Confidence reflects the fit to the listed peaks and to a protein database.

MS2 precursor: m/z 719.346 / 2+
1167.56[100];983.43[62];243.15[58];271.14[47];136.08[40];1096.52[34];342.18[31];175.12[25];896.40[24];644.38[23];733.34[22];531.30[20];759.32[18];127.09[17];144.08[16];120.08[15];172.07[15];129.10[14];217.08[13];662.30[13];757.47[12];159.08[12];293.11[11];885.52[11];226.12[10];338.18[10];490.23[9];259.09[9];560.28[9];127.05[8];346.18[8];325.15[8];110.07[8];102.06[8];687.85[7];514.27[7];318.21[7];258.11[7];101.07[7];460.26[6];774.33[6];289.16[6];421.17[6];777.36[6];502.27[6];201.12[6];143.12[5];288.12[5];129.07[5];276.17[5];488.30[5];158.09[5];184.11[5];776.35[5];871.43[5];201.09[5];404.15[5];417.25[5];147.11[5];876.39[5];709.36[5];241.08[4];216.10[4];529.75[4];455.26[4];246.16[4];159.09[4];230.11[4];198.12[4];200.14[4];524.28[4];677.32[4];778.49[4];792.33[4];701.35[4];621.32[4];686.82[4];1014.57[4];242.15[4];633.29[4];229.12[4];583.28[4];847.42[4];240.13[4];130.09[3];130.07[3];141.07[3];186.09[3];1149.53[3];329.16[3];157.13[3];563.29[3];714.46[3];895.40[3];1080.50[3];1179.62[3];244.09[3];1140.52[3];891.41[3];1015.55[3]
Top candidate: (+57.02)-NVALSYAC(+57.02)GVGGGR
Reliability: 0.85
Mods: carbamidomethylation on the N-terminus and carbamidomethylation on C8; Formula: C59H96N20O20S; Theoretical neutral mass: 1436.6830 Da; Protein's organism: Pseudomonas aeruginosa; Measured neutral mass: 1436.677 Da; Residues whose order the peaks leave open: G9-V10
Assignments: 175.12 [y1]; 289.16 [y3]; 346.18 [y4]; 502.27 [y6]; 662.30 [y7]; 733.34 [y8]; 896.40 [y9]; 983.43 [y10]; 1096.52 [y11]; 1167.56 [y12]; 172.07 [b1]; 271.14 [b2]; 342.18 [b3]; 455.26 [b4]; 1149.53 [b11]; 158.09 [y1-NH3]; 329.16 [y4-NH3]; 325.15 [b3-NH3]; 524.28 [b5-H2O]; 144.08 [a1]; 243.15 [a2]; 201.12 [internal-LS]; 136.08 [immonium Y]

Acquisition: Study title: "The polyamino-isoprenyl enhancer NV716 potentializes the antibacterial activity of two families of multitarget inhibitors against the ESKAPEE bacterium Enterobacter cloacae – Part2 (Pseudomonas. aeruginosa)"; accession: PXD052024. Sample origin: Pseudomonas aeruginosa BWHPSA046. The sample: strain: PAO1; material: total cell lysate; extract: streptavidin enrichment of desthiobiotin-clicked proteins. Digestion of the proteins employed trypsin. Instrument for these spectra: Q Exactive Plus. These are deconvoluted peaks, so an ion of higher charge, the precursor included, can appear at its 1+ m/z.